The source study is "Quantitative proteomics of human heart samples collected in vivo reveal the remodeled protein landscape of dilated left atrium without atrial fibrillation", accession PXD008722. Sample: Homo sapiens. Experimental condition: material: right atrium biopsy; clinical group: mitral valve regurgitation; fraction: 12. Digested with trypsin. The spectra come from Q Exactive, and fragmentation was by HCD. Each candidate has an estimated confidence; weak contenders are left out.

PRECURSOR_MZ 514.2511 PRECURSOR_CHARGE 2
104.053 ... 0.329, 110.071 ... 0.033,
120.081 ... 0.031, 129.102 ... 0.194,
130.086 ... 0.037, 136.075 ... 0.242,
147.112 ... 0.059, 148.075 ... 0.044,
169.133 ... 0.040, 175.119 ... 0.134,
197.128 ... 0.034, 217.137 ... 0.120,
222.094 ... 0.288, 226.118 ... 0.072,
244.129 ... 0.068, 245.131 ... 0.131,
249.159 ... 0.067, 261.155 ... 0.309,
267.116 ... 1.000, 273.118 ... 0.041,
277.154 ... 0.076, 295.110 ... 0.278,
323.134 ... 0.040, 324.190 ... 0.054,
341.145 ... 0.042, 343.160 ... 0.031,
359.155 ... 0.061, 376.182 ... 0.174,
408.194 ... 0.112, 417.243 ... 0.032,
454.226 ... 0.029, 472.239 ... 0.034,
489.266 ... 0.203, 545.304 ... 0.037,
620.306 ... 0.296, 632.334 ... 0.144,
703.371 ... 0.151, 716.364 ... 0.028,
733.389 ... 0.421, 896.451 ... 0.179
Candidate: MYLMLDNK
Confidence: 0.99
Mods: none | Chemical formula: C45H74N10O13S2 | Error: -0.2 ppm | Explained intensity: 78% | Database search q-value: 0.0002 | Species: Homo sapiens | Observed mass: 1026.488 Da
What each peak is:
M immonium 104.053
y_1-H2O 129.102
y_1-NH3 130.086
Y immonium 136.075
y_1 147.112
internal LM-CO 217.137
y_2-NH3 244.129
internal LM 245.131
internal YL-CO 249.159
y_2 261.155
a_2 267.116
internal YL 277.154
b_2 295.110
internal LDN 343.160
y_3-NH3 359.155
y_3 376.182
b_3 408.194
y_4-NH3 472.239
y_4 489.266
y_5 620.306
y_6-NH3 716.364
y_6 733.389
y_7 896.451